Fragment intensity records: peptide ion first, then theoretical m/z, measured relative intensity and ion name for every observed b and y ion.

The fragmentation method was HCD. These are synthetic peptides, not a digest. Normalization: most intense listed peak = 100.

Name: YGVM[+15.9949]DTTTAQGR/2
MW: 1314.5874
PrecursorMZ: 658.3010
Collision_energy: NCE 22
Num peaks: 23
175.119 7 y1+
221.092 35 b2+
232.140 56 y2+
320.160 55 b3+
360.199 35 y3+
431.236 43 y4+
467.196 75 b4+
498.724 64 y9++
532.284 47 y5+
548.259 100 y10++
576.769 38 y11++
582.223 44 b5+
633.331 79 y6+
683.271 22 b6+
734.379 64 y7+
784.318 10 b7+
849.406 100 y8+
885.366 9 b8+
956.403 9 b9+
996.441 91 y9+
1084.462 19 b10+
1141.483 3 b11+
1152.531 9 y11+

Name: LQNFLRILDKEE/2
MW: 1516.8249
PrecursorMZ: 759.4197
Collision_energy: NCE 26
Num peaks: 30
148.060 1 y1+
242.150 29 b2+
277.103 6 y2+
356.193 8 b3+
386.727 1 b6++
405.198 29 y3+
443.269 1 b7++
499.811 1 b8++
503.261 4 b4+
520.225 18 y4+
557.324 2 b9++
581.827 1 y9++
616.345 2 b5+
621.372 15 b10++
633.309 5 y5+
638.848 11 y10++
685.893 100 b11++
702.878 13 y11++
746.393 4 y6+
772.446 8 b6+
885.531 8 b7+
902.494 6 y7+
998.615 23 b8+
1015.578 7 y8+
1113.641 31 b9+
1162.647 5 y9+
1241.736 12 b10+
1276.690 18 y10+
1370.779 1 b11+
1404.748 1 y11+

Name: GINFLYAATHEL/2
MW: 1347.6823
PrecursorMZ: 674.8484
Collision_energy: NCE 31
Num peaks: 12
132.102 7 y1+
171.113 22 b2+
285.156 61 b3+
398.203 48 y3+
432.224 32 b4+
499.251 33 y4+
570.288 19 y5+
641.325 42 y6+
804.389 100 y7+
917.473 50 y8+
1064.541 18 y9+
1178.584 11 y10+

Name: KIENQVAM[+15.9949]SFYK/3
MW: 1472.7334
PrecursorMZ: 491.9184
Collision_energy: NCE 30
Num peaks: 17
147.113 11 y1+
242.186 5 b2+
243.140 7 b4++
307.169 13 b5++
310.176 19 y2+
356.703 3 b6++
371.229 9 b3+
381.678 3 y6++
457.245 8 y3+
485.272 12 b4+
544.277 24 y4+
613.330 57 b5+
691.312 28 y5+
712.399 9 b6+
762.349 100 y6+
783.436 5 b7+
861.417 9 y7+

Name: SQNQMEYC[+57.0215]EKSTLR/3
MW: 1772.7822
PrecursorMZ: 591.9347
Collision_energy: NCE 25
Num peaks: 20
175.119 1 y1+
216.098 29 b2+
330.141 3 b3+
389.251 1 y3+
447.229 3 y7++
458.199 3 b4+
476.283 2 y4+
528.761 11 y8++
589.240 1 b5+
593.282 13 y9++
604.378 1 y5+
658.802 29 y10++
718.282 1 b6+
722.832 16 y11++
733.420 1 y6+
779.853 100 y12++
893.451 2 y7+
1056.514 2 y8+
1185.557 1 y9+
1316.597 1 y10+

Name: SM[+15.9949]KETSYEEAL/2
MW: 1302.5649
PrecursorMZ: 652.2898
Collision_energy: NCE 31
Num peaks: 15
132.102 80 y1+
203.139 100 y2+
235.075 26 b2+
332.182 12 y3+
363.170 9 b3+
486.703 59 b8++
492.212 19 b4+
551.224 61 b9++
586.742 14 b10++
593.260 19 b5+
680.292 25 b6+
843.355 44 b7+
972.398 45 b8+
1101.440 29 b9+
1172.478 11 b10+

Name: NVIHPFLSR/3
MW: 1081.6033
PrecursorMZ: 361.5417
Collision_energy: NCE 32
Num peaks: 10
175.119 41 y1+
188.121 1 y3++
214.119 1 b2+
262.151 26 y2+
310.182 12 y5++
375.235 20 y3+
378.711 13 y6++
522.303 19 y4+
619.356 100 y5+
756.415 2 y6+

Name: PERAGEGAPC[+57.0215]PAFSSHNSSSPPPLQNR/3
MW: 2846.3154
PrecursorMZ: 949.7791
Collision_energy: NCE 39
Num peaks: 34
175.119 16 y1+
227.103 4 b2+
289.162 10 y2+
362.709 8 y6++
383.204 10 b3+
384.685 8 b8++
411.235 4 y7++
417.220 9 y3+
433.212 9 b9++
454.241 4 b4+
513.227 17 b10++
530.305 4 y4+
597.272 9 b12++
627.357 26 y5+
640.305 22 b6+
697.326 15 b7+
724.410 46 y6+
768.363 57 b8+
821.463 100 y7+
826.368 5 b16++
865.416 7 b9+
883.389 9 b17++
908.495 38 y8+
995.527 26 y9+
1025.447 23 b10+
1082.559 39 y10+
1122.500 4 b11+
1193.537 14 b12+
1196.602 36 y11+
1333.661 8 y12+
1340.605 6 b13+
1420.693 5 y13+
1507.725 7 y14+
1514.669 10 b15+

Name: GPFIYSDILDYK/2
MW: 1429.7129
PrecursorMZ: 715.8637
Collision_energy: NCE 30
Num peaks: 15
147.113 32 y1+
155.081 63 b2+
302.150 100 b3+
310.176 26 y2+
415.234 18 b4+
425.203 17 y3+
538.287 16 y4+
578.297 8 b5+
651.371 8 y5+
687.353 5 y11++
766.398 10 y6+
853.430 33 y7+
1016.494 77 y8+
1129.578 22 y9+
1276.646 12 y10+